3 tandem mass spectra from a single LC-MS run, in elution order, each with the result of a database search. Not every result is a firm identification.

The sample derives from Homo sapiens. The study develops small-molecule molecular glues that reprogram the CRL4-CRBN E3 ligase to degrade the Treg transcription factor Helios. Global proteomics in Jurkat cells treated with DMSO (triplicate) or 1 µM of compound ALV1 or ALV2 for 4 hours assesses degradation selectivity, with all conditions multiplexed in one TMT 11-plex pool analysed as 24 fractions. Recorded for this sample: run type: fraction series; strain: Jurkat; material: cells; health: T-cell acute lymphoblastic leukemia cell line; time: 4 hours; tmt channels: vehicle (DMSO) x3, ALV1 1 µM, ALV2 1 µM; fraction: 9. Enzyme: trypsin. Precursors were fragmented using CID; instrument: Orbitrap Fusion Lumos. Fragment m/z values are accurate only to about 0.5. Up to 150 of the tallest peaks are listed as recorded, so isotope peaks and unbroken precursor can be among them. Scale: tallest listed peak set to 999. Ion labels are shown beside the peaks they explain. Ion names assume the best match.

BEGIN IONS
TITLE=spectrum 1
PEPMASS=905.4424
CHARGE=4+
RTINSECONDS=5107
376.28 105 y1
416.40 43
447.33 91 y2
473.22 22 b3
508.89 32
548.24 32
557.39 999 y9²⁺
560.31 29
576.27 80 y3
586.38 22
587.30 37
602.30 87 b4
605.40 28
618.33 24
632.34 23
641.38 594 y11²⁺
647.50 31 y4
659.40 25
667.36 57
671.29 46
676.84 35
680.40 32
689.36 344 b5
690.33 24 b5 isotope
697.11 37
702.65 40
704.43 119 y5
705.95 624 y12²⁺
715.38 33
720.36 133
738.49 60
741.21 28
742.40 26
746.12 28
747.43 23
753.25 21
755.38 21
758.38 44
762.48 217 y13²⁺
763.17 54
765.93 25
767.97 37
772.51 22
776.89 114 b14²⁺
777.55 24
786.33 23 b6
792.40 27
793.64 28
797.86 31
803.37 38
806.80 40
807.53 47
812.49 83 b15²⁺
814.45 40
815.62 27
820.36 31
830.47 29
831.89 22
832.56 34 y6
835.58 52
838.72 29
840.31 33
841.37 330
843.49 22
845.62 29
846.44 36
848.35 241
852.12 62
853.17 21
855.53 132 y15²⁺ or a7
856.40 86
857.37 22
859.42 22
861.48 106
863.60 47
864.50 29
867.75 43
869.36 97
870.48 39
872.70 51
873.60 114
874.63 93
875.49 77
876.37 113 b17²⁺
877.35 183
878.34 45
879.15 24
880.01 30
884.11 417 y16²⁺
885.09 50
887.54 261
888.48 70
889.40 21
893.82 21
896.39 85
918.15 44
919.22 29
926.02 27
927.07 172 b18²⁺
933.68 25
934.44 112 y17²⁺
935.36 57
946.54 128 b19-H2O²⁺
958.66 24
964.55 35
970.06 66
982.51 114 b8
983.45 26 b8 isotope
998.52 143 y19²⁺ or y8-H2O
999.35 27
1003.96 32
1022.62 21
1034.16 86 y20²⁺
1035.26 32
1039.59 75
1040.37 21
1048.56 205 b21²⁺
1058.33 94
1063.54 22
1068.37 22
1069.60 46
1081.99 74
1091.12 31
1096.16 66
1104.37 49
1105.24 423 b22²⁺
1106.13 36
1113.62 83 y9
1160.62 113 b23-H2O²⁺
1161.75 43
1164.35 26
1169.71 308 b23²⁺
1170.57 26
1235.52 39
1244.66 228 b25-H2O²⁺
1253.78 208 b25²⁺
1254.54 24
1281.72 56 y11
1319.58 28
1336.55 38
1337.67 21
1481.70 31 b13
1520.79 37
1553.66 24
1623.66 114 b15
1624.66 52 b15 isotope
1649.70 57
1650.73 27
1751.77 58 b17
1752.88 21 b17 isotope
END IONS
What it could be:
1. [TMT6plex]-GEGESPPVN[Ammonia-loss]GTDEAAGATGDAIEPAPPSQGAEAK[TMT6plex], probability 70%
2. another sequence or form, probability 30%

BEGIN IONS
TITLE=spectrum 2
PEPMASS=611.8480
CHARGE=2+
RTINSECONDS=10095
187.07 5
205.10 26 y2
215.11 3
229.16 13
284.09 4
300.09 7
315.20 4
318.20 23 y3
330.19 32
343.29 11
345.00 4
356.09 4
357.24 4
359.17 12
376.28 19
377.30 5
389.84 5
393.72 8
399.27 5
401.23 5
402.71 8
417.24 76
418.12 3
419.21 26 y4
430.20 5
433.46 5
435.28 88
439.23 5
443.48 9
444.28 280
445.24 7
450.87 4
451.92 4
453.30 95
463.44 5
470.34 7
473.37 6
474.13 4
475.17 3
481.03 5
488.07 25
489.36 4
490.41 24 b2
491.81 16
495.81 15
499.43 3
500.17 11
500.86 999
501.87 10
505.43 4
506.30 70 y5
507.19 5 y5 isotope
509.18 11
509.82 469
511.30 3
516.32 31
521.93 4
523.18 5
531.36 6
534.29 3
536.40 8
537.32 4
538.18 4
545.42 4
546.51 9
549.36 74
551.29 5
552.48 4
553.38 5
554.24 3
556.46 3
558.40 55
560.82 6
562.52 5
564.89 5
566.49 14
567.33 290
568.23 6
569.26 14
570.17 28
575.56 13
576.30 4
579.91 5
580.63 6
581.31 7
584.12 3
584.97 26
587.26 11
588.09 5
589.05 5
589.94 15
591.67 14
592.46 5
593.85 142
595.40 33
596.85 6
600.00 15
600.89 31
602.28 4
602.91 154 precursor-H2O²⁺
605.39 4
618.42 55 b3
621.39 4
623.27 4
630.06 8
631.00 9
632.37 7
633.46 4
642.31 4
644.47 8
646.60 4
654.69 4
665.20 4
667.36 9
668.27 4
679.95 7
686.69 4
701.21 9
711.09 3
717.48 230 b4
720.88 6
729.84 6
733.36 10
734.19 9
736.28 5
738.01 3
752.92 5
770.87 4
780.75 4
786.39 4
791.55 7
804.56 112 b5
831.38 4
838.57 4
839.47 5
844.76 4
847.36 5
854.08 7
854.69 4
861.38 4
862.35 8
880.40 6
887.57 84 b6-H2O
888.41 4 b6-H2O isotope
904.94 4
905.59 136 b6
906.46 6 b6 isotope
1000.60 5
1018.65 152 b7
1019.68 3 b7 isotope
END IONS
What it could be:
1. [TMT6plex]-LFQVSTLDA, probability 99%

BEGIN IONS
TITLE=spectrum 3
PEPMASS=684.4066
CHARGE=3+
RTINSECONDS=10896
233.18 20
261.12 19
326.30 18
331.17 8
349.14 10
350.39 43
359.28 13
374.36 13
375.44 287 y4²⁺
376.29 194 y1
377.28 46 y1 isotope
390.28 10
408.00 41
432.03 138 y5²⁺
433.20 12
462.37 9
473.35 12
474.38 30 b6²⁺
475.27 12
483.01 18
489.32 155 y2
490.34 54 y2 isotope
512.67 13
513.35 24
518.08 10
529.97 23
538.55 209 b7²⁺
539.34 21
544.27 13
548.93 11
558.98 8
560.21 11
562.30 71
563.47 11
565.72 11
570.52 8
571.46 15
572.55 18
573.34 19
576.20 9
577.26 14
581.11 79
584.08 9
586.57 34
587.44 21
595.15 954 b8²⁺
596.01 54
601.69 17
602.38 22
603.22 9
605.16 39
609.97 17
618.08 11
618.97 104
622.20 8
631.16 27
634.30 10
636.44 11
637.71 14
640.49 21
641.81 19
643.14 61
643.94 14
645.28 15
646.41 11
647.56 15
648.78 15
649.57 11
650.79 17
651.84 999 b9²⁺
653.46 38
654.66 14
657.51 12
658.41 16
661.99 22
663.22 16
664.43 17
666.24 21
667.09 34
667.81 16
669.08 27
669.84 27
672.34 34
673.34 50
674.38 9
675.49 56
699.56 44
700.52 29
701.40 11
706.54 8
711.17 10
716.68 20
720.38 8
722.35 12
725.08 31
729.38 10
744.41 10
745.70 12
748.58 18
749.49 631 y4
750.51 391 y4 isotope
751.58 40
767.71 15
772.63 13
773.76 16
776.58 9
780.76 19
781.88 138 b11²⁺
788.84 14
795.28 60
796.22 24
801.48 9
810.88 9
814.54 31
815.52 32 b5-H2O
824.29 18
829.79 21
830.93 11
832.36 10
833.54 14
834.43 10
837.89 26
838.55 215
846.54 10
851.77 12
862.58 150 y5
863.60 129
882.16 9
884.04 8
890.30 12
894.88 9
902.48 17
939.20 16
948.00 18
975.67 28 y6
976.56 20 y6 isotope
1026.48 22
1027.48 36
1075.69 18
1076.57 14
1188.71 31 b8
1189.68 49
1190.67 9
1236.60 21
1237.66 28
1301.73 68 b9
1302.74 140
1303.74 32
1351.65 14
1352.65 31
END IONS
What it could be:
1. [TMT6plex]-ETIIM[Oxidation]NQILPYIK[TMT6plex] picked at isotope +1, probability 45%
2. [TMT6plex]-ETIIM[Oxidation]N[Deamidated]QILPYIK[TMT6plex], probability 40%
3. [TMT6plex]-ETIIM[Oxidation]NQ[Deamidated]ILPYIK[TMT6plex], probability 15%